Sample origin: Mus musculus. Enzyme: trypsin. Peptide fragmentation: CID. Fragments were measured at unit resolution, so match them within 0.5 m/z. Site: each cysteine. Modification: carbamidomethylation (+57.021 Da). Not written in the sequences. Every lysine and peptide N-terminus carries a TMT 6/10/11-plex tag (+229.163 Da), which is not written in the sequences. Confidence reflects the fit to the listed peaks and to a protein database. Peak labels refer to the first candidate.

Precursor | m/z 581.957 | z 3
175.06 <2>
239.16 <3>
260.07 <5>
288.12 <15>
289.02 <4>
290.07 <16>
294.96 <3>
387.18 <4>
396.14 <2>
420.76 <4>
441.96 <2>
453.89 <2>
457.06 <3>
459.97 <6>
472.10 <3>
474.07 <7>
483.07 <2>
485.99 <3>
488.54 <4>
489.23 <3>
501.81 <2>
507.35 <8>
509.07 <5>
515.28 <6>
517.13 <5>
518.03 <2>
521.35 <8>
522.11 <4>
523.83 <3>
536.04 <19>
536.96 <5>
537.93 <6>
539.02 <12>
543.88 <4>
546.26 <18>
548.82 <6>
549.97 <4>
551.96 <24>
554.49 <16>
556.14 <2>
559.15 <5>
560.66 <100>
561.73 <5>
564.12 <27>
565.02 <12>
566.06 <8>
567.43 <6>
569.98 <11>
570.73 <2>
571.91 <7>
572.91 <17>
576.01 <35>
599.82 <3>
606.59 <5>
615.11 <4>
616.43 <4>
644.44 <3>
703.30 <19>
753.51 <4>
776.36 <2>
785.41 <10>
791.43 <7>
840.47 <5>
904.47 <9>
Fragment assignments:
- y1 +R, 175.06
- y2 +D, 290.07
- y7, 703.30
- y8 +H, 840.47
- y8++, 420.76
- b4, 644.44
- b5 +M[+15.9949], 791.43
- b6 +L, 904.47
- b7++ +H, 521.35
- b13++, 785.41
- precursor-H2O+++, 576.01
Likeliest peptide: SPTEM[+15.9949]LHSTPAGDR (prob. 99%)
Modifications: oxidation on M5 | Monoisotopic mass: 1742.8460 Da | Share of listed intensity explained: 21% | Bond coverage: 6 of 13 | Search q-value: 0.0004 | Source protein: Transmembrane protein 41B (Tmem41b, Q8K1A5) | Position in protein: 10-23 | Organism: Mus musculus | Stretches of unproven order: S1-E4, S8-G12